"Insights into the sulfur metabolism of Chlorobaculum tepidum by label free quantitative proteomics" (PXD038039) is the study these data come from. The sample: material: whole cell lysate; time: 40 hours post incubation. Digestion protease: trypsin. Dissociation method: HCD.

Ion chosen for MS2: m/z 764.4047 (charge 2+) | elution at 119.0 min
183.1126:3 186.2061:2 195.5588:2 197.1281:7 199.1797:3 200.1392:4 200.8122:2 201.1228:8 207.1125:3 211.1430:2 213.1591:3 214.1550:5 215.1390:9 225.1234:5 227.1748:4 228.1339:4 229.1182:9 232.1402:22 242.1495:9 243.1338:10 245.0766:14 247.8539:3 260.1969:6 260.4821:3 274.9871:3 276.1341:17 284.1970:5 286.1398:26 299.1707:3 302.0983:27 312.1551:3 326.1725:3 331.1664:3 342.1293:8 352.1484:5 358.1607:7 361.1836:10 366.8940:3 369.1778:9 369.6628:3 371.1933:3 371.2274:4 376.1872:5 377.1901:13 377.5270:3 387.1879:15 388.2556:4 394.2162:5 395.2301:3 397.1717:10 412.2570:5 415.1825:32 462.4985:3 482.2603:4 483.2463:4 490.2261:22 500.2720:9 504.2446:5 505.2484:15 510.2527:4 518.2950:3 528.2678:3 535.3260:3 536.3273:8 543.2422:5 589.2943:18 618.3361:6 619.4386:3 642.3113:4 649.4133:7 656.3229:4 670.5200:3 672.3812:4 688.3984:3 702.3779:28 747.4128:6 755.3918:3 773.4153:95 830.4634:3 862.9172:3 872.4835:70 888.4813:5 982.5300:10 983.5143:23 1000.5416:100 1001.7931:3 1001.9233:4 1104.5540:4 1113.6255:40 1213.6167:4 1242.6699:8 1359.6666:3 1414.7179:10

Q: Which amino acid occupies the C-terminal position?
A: R = arginine.

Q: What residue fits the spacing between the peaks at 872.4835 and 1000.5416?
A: Measured gap 128.0581 versus residue mass 128.0586: a match to glutamine (Q).

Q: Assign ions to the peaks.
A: 232.1402 = y2+; 361.1836 = y3+; 490.2261 = y4+; 589.2943 = y5+; 702.3779 = y6+; 773.4153 = y7+; 872.4835 = y8+; 1000.5416 = y9+; 1113.6255 = y10+; 1242.6699 = y11+; 1414.7179 = y13+; 286.1398 = b3+; 415.1825 = b4+; 528.2678 = b5+; 656.3229 = b6+; 755.3918 = b7+; 982.5300 = y9-H2O+; 983.5143 = y9-NH3+; 397.1717 = b4-H2O+; 510.2527 = b5-H2O+; 387.1879 = a4+; 500.2720 = a5+; 200.1392 = int(QV-CO); 201.1228 = int(VE-CO); 213.1591 = int(LV); 214.1550 = int(IQ-CO); 215.1390 = int(EI-CO); 225.1234 = int(EI-H2O); 228.1339 = int(QV); 229.1182 = int(VE); 242.1495 = int(IQ); 243.1338 = int(EI); 245.0766 = int(DE); 284.1970 = int(VAL); 299.1707 = int(QVA); 302.0983 = int(GDE); 358.1607 = int(DEI); 371.1933 = int(EIQ); 412.2570 = int(IQVA)

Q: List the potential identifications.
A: IGDEIQVALVEEGR [firm, 99%]

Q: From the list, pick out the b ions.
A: b3, b4, b5, b6 and b7.

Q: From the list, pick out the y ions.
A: y2, y3, y4, y5, y6, y7, y8, y9, y10, y11 and y13.

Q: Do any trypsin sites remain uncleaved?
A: Missed sites: 0.